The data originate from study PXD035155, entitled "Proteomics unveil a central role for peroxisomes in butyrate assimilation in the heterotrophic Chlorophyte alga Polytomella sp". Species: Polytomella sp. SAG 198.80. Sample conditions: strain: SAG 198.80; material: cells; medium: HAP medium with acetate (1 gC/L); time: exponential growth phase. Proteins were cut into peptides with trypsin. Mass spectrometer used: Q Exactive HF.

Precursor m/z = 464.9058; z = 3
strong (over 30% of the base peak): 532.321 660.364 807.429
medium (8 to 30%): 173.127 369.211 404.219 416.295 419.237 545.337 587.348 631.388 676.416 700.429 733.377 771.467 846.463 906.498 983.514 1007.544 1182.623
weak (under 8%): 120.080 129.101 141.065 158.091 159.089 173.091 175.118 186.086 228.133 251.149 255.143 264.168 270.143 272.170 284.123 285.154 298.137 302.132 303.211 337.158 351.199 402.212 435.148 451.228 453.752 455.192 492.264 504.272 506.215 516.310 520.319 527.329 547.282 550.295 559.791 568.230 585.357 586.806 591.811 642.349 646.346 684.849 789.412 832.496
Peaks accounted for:
m/z 175.12: y1
m/z 303.21: y2
m/z 416.30: y3
m/z 545.34: y4
m/z 660.36: y5
m/z 807.43: y6
m/z 404.22: y6^2
m/z 906.50: y7
m/z 453.75: y7^2
m/z 1007.54: y8
m/z 504.27: y8^2
m/z 186.09: b2
m/z 527.33: y4-18
m/z 264.17: y4-18^2
m/z 642.35: y5-18
m/z 789.41: y6-18
m/z 559.79: y9-18^2
m/z 158.09: a2
m/z 284.12: internal-AET-18
m/z 302.13: internal-AET
m/z 120.08: F immonium
Peptide matches:
1. NAAETVFDELKR (99%)
Calculated monoisotopic mass: 1391.7045 Da; Share of listed intensity explained: 46%; Order not shown by the fragments: N1-A2, A3-E4